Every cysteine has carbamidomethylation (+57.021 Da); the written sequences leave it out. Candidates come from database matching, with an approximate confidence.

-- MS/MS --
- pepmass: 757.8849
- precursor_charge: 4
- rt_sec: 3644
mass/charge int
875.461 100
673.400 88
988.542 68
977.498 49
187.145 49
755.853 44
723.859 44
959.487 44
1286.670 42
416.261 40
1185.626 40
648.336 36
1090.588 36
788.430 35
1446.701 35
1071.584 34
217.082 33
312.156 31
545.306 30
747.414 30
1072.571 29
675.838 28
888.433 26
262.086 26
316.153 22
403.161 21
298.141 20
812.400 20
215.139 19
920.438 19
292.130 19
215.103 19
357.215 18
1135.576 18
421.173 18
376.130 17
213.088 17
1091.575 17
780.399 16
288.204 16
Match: VKEYQVETIVDTLCTNM[Oxidation]LSDKEQLR
ID confidence: confident, 99%
PTMs: oxidation on M17
Elemental formula: C128H214N34O46S2
Mass error: +7.0 ppm
Share of listed intensity explained: 93%
Cleavages seen: 17 of 24
Protein match: Cullin-associated NEDD8-dissociated protein 1 (CAND1, Q86VP6)
Residues: 79-103
Organism: Homo sapiens
Observed mass: 3027.510 Da
Assignments: 187.145 -> internal-TI-CO; 215.103 -> internal-VD; 215.139 -> internal-TI; 217.082 -> internal-DT; 262.086 -> internal-CT; 288.204 -> y2; 292.130 -> internal-YQ; 316.153 -> b5-NH3(2+); 357.215 -> b3; 376.130 -> internal-CTN; 403.161 -> internal-EYQ-H2O; 416.261 -> y3; 421.173 -> internal-EYQ; 545.306 -> y4; 648.336 -> b5; 673.400 -> y5; 675.838 -> y11(2+); 723.859 -> y12-CH4SO(2+); 747.414 -> b6; 755.853 -> y12(2+); 780.399 -> y13-CH4SO(2+); 788.430 -> y6; 812.400 -> y13(2+); 875.461 -> y7; 888.433 -> y15-CH4SO(2+); 920.438 -> y15(2+); 959.487 -> b8-H2O; 977.498 -> b8; 988.542 -> y8; 1071.584 -> y9-CH4SO; 1072.571 -> b9-H2O; 1090.588 -> b9; 1135.576 -> y9; 1185.626 -> y10-CH4SO; 1286.670 -> b11-H2O; 1446.701 -> y12-CH4SO

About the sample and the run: Taxonomy: Homo sapiens. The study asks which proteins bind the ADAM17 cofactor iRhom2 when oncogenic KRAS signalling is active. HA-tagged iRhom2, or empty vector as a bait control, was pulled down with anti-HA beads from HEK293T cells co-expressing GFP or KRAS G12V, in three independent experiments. Sample conditions: material: cells (anti-HA immunoprecipitate); genotype: HA-iRhom2 wild type; treatment: KRAS G12V expression; medium: DMEM high glucose with 10% FBS; extract: anti-HA pull-down, on-bead tryptic digest. The digesting enzyme was trypsin. Spectra were recorded on Q Exactive using HCD fragmentation.